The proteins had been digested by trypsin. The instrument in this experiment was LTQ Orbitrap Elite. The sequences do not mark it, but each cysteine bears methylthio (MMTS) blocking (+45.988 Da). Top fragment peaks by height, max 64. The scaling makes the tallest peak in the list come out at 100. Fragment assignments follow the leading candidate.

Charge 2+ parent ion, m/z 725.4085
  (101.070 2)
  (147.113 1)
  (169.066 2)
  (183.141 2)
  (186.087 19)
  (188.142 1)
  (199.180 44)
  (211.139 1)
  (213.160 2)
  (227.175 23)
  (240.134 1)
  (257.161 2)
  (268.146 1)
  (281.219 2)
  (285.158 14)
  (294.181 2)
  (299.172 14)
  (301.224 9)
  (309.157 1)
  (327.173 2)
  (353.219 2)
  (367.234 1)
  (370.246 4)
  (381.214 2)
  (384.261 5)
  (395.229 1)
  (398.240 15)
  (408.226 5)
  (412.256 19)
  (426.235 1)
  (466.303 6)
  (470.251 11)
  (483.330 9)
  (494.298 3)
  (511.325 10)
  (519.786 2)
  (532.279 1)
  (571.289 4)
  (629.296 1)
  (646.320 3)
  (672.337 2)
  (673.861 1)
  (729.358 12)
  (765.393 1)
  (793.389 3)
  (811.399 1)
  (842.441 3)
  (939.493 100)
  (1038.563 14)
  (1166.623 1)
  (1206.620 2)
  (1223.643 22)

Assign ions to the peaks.
101.070: imm. Q, 147.113: y1, 186.087: GQ internal, 199.180: a2, 227.175: b2, 285.158: GQV internal, 294.181: y2, 299.172: IGQ internal, 367.234: VPIG internal, 384.261: a4, 395.229: b4-NH3, 398.240: IGQV internal, 408.226: y3, 412.256: b4, 470.251: y8++, 483.330: a5, 494.298: b5-NH3, 511.325: b5, 519.786: y9++, 532.279: PIGTY internal, 571.289: y4, 646.320: PIGTYN internal, 672.337: y5, 729.358: y6, 842.441: y7, 939.493: y8, 1038.563: y9, 1166.623: y10, 1206.620: y11-NH3, 1223.643: y11

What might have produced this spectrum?
LIGQVPIGTYNFK (confidence 99%)

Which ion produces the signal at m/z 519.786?
The ion at m/z 519.786 is y9++, corresponding to the last 9 residues (VPIGTYNFK), charge 2+.